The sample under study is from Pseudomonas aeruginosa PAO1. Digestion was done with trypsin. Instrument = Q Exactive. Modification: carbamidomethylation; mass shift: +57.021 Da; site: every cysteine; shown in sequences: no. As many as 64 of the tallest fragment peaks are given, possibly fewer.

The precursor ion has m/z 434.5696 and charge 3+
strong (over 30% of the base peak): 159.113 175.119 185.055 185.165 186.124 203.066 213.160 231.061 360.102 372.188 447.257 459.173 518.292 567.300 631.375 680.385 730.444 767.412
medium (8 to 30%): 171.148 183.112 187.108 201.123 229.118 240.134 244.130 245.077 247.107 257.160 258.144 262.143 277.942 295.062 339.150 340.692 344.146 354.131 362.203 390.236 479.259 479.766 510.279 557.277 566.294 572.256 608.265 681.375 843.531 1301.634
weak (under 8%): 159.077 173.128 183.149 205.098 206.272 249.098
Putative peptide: DDEVIVIAGKDK
Match probability: 99%
Alternatives: none found
Modifications: none
Elemental formula: C56H96N14O21
Precursor error: -0.4 ppm
Matched intensity: 41%
Bond coverage: 9 of 11
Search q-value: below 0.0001
Protein match: Large ribosomal subunit protein uL24 (rplX, Q9HWE6)
Protein's organism: Pseudomonas aeruginosa
Precursor neutral mass: 1300.687 Da
Assignments: 187.108 [y3-NH3^2+], 203.066 [a2], 231.061 [b2], 244.130 [y2-H2O], 257.160 [int(AGK)], 262.143 [y2], 344.146 [int(DEV)], 360.102 [b3], 372.188 [int(AGKD)], 390.236 [y3], 447.257 [y4], 459.173 [b4], 518.292 [y5], 572.256 [b5], 631.375 [y6], 730.444 [y7], 843.531 [y8]